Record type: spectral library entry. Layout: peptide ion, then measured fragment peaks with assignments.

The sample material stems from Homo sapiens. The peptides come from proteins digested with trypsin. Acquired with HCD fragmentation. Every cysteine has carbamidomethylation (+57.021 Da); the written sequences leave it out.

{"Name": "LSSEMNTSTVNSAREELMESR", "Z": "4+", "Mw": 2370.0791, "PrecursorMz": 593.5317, "data": [[102.0558, 15, "imm(E)"], [120.0815, 26], [136.0763, 42], [147.1134, 13], [157.1342, 14], [173.1292, 44, "a2"], [175.1200, 23, "y1"], [183.1499, 33], [189.0876, 23], [201.1242, 37, "b2"], [207.1141, 13], [211.1450, 23], [217.0826, 29], [239.0955, 13], [242.1503, 15], [262.1521, 31, "y2"], [285.0113, 12], [288.2042, 25], [340.1881, 18], [355.0713, 77], [373.6672, 18], [522.2355, 13, "y4"], [560.7768, 12, "y9^2"], [604.2938, 25, "y10^2"], [626.8027, 15], [646.3177, 21], [661.3142, 100, "y11^2"], [685.8345, 13], [710.8494, 42, "y12^2"], [714.2906, 12], [732.3549, 14], [746.3263, 26], [761.3732, 60, "y13^2"], [786.8808, 17], [787.3808, 20], [791.3815, 20], [804.8898, 30, "y14^2"], [845.4408, 17], [894.4258, 13], [974.4844, 32]]}
Confidence: confident

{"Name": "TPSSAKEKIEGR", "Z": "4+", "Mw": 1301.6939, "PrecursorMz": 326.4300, "data": [[129.1024, 17], [132.1021, 19], [133.0861, 8], [157.0970, 5], [165.0702, 5], [174.9922, 100], [175.1191, 2, "y1"], [177.1126, 3], [185.0922, 4], [195.1229, 75], [200.1395, 3], [213.9925, 2], [230.0115, 3], [232.1405, 12, "y2"], [240.1340, 3], [251.0001, 30], [266.9772, 9], [301.1692, 19, "y11^4"], [301.4195, 8, "y11^4 iso1"], [305.1703, 2], [308.9880, 7], [339.8616, 2, "y9^3"], [357.2015, 4, "y6-H2O^2"], [361.1827, 14, "y3"], [364.7010, 2], [368.8711, 8, "y10^3"], [395.2202, 2], [401.2227, 33, "y11^3"], [421.7403, 2, "y7-NH3^2"], [430.2528, 7, "y7^2"], [465.7717, 8, "y8^2"], [474.2673, 17, "y4"], [503.2471, 3], [509.2885, 17, "y9^2"], [543.7999, 4, "y10-H2O^2"], [544.2991, 5, "y10-H2O^2 iso1"], [552.8043, 45, "y10^2"], [557.7980, 3], [602.3627, 11, "y5"], [731.4040, 11, "y6"]]}
Confidence: confident